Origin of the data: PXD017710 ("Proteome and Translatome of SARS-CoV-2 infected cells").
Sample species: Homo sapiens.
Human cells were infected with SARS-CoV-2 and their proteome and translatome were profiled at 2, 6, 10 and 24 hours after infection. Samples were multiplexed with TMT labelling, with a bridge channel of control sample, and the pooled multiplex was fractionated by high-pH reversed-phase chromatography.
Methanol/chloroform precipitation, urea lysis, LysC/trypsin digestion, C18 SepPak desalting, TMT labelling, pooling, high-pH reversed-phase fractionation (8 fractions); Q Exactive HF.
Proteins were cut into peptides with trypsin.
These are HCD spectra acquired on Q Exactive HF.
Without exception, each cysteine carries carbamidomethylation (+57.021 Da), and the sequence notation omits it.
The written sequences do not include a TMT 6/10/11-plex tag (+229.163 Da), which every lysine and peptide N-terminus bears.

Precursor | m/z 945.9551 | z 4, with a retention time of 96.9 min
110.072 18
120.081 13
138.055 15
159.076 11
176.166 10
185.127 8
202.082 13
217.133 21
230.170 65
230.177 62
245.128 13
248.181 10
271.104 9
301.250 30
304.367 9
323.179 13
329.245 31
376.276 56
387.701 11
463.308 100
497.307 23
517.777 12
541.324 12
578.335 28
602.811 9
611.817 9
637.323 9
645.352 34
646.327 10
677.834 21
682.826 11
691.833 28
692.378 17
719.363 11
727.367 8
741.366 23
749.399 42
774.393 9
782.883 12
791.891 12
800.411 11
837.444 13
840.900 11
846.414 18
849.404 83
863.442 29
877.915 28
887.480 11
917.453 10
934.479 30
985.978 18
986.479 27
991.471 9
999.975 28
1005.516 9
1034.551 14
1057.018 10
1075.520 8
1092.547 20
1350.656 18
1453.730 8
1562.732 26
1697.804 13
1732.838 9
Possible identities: {"RGSDELFSTCVTN[+0.9840]GPFIMSSNSASAANGNDSK": "99%"}
Formula: C151[13C]8H252N42[15N]2O58S2
Precursor mass error: +3.7 ppm
Matched intensity: 65%
Bonds covered: 20 of 31
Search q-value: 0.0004
From protein: Polypyrimidine tract-binding protein 1 (PTBP1, P26599)
Residues: 14-45
Stretches of unproven order: R1-D4, S8-T9, P15-F16, I17-A23
Marked peaks: imm(F) = 120.081, internal-SA = 159.076, internal-SN = 202.082, internal-PF-CO = 217.133, whole tag = 230.170, internal-PF = 245.128, b4++ = 323.179, y1 = 376.276, b5++ = 387.701, y2 = 463.308, b7++ = 517.777, y3 = 578.335, b9-H2O++ = 602.811, b9++ = 611.817, b4 = 645.352, b10++ = 691.833, y4 = 692.378, b11++ = 741.366, y5 = 749.399, b5 = 774.393, b12-H2O++ = 782.883, b12++ = 791.891, y6-NH3 = 846.414, b13++ = 849.404, y6 = 863.442, b14++ = 877.915, b6 = 887.480, y7-NH3 = 917.453, y7 = 934.479, b16-NH3++ = 991.471, b16++ = 999.975, y8 = 1005.516, b7 = 1034.551, y9-NH3 = 1075.520, y9 = 1092.547, b13 = 1697.804